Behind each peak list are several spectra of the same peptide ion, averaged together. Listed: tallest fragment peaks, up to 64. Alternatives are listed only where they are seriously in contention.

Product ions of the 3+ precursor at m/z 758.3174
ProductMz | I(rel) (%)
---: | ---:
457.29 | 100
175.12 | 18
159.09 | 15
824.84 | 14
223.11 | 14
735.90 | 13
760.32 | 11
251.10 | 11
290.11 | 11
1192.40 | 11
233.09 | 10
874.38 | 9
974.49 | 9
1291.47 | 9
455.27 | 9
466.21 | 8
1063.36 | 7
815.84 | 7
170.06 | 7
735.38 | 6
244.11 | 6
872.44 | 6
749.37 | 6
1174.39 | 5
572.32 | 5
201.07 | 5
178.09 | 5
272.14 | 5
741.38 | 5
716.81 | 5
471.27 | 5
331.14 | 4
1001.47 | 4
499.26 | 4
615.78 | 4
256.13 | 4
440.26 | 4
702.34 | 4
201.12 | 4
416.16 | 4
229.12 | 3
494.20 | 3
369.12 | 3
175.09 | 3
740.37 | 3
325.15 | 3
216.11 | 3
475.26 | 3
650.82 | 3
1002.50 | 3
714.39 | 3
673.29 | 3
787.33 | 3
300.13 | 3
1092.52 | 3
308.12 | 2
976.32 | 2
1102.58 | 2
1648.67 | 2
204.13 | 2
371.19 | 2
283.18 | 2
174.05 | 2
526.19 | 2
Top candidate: YSGW(diox)VESSDNDEHYDPGKR (99%)
PTMs: dioxidation on W4; Molecular formula: C96H133N27O38; Matched intensity: 60%; Bond coverage: 14 of 18; Residues the ladder does not order: Y1-S2, N10-D11, P16-K18
Fragment ions:
159.09 immonium W
175.12 y1
201.12 internal-VE-CO
223.11 a2
229.12 internal-VE
233.09 b2-H2O
251.10 b2
283.18 internal-PGK
290.11 b3-H2O
308.12 b3
416.16 internal-HYD
440.26 y4-NH3
457.29 y4
526.19 b4
572.32 y5
615.78 y10^2
673.29 y11^2
716.81 y12^2
735.38 y6
760.32 y13^2
815.84 y14-H2O^2
824.84 y14^2
872.44 y7
874.38 y15^2
1001.47 y8
1648.67 y14

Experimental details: The sample analysed here came from Escherichia coli. Fragmentation = HCD.